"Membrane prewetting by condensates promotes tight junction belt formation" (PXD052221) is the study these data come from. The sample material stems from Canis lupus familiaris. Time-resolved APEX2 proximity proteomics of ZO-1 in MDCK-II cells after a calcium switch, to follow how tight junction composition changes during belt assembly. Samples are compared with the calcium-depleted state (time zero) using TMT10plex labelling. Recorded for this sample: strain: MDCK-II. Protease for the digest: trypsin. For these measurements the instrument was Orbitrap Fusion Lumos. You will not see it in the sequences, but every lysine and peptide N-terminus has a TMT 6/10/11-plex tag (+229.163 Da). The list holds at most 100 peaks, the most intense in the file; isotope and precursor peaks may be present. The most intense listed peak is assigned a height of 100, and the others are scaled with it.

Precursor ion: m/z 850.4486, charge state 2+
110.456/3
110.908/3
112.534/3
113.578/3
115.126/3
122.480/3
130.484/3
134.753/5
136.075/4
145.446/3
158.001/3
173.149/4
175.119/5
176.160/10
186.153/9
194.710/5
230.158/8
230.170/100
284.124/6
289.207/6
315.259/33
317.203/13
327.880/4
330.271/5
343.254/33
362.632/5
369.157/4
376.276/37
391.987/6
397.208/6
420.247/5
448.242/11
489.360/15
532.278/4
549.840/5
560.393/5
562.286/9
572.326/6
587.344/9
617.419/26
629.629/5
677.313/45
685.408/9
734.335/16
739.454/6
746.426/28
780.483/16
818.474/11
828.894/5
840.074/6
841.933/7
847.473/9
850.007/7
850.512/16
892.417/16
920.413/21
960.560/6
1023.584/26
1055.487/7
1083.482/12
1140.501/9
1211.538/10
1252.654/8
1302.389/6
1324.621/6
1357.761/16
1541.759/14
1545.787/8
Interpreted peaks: y1 +K 376.276; y2 +L 489.360; y3 +A 560.393; y4 +G 617.419; y5 +Y 780.483; y7 +GW 1023.584; y9 +ND 1252.654; b1 +S 317.203; b2 +M 448.242; b3 +N 562.286; b4 +D 677.313; b5 +G 734.335; b6 +W 920.413; b7 +Y 1083.482; b8 +G 1140.501; b9 +A 1211.538; b10 +L 1324.621; a1 289.207; a2 420.247; a6 892.417; a7 1055.487; p-NH3++ 841.933; Y immonium 136.075; tag ion 230.170
Top hit: SMNDGWYGALK
Match confidence: 0.99
Mods: only the fixed ones; Theoretical neutral mass: 1698.8805 Da; Error: +1.2 ppm; Matched intensity: 55%; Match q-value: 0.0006; Protein: Tight junction protein 1 (TJP1, O97758); Location: 776-786; Precursor neutral mass: 1698.883 Da; Termini: one end was not made by the enzyme; Order taken from the database: none